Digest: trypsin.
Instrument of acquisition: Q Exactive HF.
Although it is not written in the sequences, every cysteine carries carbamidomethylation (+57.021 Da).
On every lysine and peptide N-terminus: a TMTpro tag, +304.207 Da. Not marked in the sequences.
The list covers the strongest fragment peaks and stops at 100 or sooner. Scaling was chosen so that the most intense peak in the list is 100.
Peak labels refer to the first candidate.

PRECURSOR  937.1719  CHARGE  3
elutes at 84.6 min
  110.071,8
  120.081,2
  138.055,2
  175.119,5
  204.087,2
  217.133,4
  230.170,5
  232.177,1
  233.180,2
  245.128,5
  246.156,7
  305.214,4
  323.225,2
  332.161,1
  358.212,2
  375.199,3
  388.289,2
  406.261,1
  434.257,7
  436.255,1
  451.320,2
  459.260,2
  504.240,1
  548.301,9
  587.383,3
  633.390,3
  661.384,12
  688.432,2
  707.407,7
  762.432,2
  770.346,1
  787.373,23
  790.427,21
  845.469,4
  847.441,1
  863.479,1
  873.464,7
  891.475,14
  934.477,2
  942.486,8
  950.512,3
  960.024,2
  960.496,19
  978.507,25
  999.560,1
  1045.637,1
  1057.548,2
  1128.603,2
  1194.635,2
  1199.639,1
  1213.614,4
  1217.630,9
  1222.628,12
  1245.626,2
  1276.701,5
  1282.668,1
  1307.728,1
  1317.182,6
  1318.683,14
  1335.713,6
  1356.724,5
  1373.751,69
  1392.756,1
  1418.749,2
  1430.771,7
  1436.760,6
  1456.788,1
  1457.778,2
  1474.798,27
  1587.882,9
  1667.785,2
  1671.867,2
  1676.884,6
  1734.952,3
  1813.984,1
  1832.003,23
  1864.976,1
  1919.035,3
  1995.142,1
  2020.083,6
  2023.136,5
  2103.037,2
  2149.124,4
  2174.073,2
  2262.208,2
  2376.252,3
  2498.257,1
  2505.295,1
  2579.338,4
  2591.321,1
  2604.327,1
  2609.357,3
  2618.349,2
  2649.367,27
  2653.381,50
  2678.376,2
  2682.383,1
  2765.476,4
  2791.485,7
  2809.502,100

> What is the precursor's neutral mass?
2808.494 Da, the result of (m/z minus 1.00728) times 3.

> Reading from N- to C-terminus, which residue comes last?
Arginine, written R.

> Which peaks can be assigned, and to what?
175.119: y1 | 246.156: y2 | 375.199: y3 | 504.240: y4 | 787.373: y6 | 1276.701: y8 | 1373.751: y9 | 1474.798: y10 | 1587.882: y11 | 1734.952: y12 | 1832.003: y13 | 1919.035: y14 | 960.024: y14^2+ | 2020.083: y15 | 2149.124: y16 | 2262.208: y17 | 2376.252: y18 | 434.257: b1 | 548.301: b2 | 661.384: b3 | 790.427: b4 | 891.475: b5 | 978.507: b6 | 1222.628: b8 | 1335.713: b9 | 1436.760: b10 | 2023.136: b13 | 770.346: y6-NH3 | 1356.724: y9-NH3 | 1456.788: y10-H2O | 1457.778: y10-NH3 | 1813.984: y13-H2O | 873.464: b5-H2O | 960.496: b6-H2O | 1057.548: b7-H2O | 1318.683: b9-NH3 | 1418.749: b10-H2O | 2618.349: b18-NH3 | 406.261: a1 | 633.390: a3 | 762.432: a4 | 863.479: a5 | 950.512: a6 | 1194.635: a8 | 1995.142: a13 | 2809.502: prec | 217.133: PF-CO internal | 245.128: PF internal | 332.161: SPF internal | 358.212: PFI internal | 459.260: PFIT internal | 587.383: PGK internal | 688.432: TPGK internal | 999.560: PGKPWE internal | 120.081: F immonium | 305.214: cleaved tag

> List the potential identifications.
ENLETSPFITPGKPWEEAR, 99%